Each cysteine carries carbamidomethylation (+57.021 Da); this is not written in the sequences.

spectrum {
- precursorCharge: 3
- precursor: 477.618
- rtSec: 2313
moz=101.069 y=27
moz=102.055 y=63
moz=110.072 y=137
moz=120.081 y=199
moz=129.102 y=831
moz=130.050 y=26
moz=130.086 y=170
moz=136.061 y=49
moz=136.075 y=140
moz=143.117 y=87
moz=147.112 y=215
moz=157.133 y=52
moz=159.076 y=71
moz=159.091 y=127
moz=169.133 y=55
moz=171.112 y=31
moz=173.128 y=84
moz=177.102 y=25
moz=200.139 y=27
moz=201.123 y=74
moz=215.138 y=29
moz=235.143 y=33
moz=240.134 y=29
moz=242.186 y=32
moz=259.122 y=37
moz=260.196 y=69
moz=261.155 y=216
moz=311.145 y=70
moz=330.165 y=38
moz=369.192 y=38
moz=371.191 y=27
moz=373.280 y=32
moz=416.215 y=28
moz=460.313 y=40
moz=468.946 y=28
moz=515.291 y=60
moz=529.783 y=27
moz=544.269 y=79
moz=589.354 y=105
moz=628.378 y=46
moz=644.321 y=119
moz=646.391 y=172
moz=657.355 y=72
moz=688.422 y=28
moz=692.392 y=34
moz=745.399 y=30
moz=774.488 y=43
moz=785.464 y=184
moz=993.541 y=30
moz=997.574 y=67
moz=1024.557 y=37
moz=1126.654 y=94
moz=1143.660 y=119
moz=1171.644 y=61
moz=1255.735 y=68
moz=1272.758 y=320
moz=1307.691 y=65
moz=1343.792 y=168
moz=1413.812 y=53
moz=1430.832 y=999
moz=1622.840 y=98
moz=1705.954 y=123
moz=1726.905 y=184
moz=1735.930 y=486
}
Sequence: SAKEQIKWSLLK
How sure: almost certain, 99%
Formula: C66H111N17O18
Calculated monoisotopic mass: 1429.8293 Da
Matched intensity: 54%
Backbone bonds with an ion: 10 of 11
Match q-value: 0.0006
From protein: Coatomer subunit zeta-2 (Copz2, Q9JHH9)
Organism: Mus musculus
Measured neutral mass: 1429.832 Da
Residues the ladder does not order: K3-E4
Peak identities: 1430.832: prec | 129.102: y1-H2O | 1272.758: y10 | 147.112: y1 | 646.391: y5 | 130.086: y1-NH3 | 1343.792: y11 | 159.091: immonium W | 1126.654: y9-H2O | 544.269: b5 | 657.355: b6 | 159.076: b2 | 260.196: y2 | 1255.735: y10-NH3 | 102.055: immonium E | 1171.644: b10 | 628.378: y5-H2O | 774.488: y6 | 460.313: y4 | 242.186: y2-H2O | 373.280: y3 | 416.215: b4 | 529.783: b9²⁺ | 101.069: immonium Q | 371.191: internal-EQI

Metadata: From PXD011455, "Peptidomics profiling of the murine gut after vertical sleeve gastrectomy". Organism: Mus musculus. The study asks whether raised plasma GLP-1 and PYY after bariatric surgery come from changes in gut hormone production. Peptides were profiled in stomach, intestinal regions and pancreas of mice after vertical sleeve gastrectomy or sham surgery. Experimental condition: extract: 80% acetonitrile supernatant, HLB solid phase extraction, reduced and alkylated peptides. Sample preparation did not include digestion with a protease. The mass spectrometer used for acquisition was Q Exactive.